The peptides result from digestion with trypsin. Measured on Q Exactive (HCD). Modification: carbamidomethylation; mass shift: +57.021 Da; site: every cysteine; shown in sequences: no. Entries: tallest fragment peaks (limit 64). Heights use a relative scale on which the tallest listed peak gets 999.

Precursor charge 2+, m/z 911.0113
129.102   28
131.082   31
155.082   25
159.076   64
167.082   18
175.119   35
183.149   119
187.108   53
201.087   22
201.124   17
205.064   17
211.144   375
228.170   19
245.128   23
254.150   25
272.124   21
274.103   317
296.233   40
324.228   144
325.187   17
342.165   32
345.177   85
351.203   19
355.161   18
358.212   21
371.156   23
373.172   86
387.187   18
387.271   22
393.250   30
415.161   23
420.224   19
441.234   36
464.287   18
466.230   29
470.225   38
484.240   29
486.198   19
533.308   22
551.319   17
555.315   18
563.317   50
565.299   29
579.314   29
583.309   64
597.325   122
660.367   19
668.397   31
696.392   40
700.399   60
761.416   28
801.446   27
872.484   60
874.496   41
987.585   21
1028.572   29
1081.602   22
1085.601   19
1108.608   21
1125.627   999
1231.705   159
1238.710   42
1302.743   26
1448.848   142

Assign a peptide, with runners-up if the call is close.
SADVPLIPGVATPSEVIR - 99%

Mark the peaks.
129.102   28 [?]
131.082   31 [a_2+]
155.082   25 [internal PG]
159.076   64 [b_2+]
167.082   18 [?]
175.119   35 [y_1+]
183.149   119 [internal PL-CO]
187.108   53 [?]
201.087   22 [?]
201.124   17 [?]
205.064   17 [?]
211.144   375 [internal PL]
228.170   19 [?]
245.128   23 [?]
254.150   25 [internal PGV]
272.124   21 [?]
274.103   317 [b_3+]
296.233   40 [?]
324.228   144 [internal PLI]
325.187   17 [internal PGVA]
342.165   32 [?]
345.177   85 [a_4+]
351.203   19 [?]
355.161   18 [b_4-H2O+]
358.212   21 [?]
371.156   23 [?]
373.172   86 [b_4+]
387.187   18 [?]
387.271   22 [y_3+]
393.250   30 [?]
415.161   23 [?]
420.224   19 [?]
441.234   36 [?]
464.287   18 [?]
466.230   29 [?]
470.225   38 [b_5+]
484.240   29 [?]
486.198   19 [?]
533.308   22 [?]
551.319   17 [?]
555.315   18 [a_6+]
563.317   50 [y_11++]
565.299   29 [b_6-H2O+]
579.314   29 [?]
583.309   64 [b_6+]
597.325   122 [?]
660.367   19 [?]
668.397   31 [a_7+]
696.392   40 [b_7+]
700.399   60 [y_6+]
761.416   28 [?]
801.446   27 [y_7+]
872.484   60 [y_8+]
874.496   41 [?]
987.585   21 [?]
1028.572   29 [y_10+]
1081.602   22 [?]
1085.601   19 [?]
1108.608   21 [y_11-NH3+]
1125.627   999 [y_11+]
1231.705   159 [?]
1238.710   42 [y_12+]
1302.743   26 [?]
1448.848   142 [y_14+]

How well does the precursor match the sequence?
The theoretical m/z is 911.0095, which gives an error of +2.0 ppm.

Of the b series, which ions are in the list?
b2, b3, b4, b5, b6 and b7.

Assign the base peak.
m/z 1125.627, ion y_11+, the last 11 residues (PGVATPSEVIR), charge 1+.

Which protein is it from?
2-dehydro-3-deoxy-phosphogluconate aldolase (eda, B6EGS5), residues 105 to 122.